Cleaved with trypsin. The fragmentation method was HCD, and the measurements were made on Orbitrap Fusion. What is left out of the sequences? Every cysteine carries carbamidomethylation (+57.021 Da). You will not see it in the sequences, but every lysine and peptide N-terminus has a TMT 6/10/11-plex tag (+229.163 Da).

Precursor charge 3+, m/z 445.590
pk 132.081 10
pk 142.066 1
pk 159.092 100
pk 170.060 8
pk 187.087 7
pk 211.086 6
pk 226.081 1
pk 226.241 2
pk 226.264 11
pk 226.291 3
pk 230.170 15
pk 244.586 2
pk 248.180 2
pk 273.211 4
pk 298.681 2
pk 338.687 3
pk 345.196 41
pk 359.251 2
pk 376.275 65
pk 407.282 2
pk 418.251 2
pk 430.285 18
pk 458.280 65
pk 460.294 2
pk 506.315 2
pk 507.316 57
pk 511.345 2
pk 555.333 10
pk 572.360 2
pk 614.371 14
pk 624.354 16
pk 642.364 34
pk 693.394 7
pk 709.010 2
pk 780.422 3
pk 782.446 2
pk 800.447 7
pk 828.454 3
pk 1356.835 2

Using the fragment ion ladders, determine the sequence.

Precursor at m/z 445.590 and 3+, hence neutral mass 1333.748 Da.

Series: y; read from: C-terminus; start: water plus a proton (19.018):
y1 376.275: +357.257 = K(+229.16)
y2 507.316: +131.041 = M
y3 693.394: +186.078 = W
y4 780.422: +87.028 = S
Remainder from the last y ion to MH+: 554.33 = an unassigned stretch

We read the b series from the N-terminus, starting from a proton (1.007):
b1 345.196: +344.189 = D with the terminal +229.16
b2 458.280: +113.084 = L/I
b3 555.333: +97.053 = P
b4 642.364: +87.031 = S
Step from the final b ion to the whole peptide (MH+ - H2O): 674.38 = an unassigned stretch

The match is the peptide DLPSWMK. Its calculated mass is 1333.747 Da. These steps cannot tell L from I.

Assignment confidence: secure
Fragment assignments: 376.275 [y1], 507.316 [y2], 693.394 [y3], 780.422 [y4], 345.196 [b1], 458.280 [b2], 555.333 [b3], 642.364 [b4], 359.251 [y1-17], 338.687 [y3-17^2], 624.354 [b4-18], 430.285 [a2], 614.371 [a4], 159.092 [imm(W)], 230.170 [whole tag]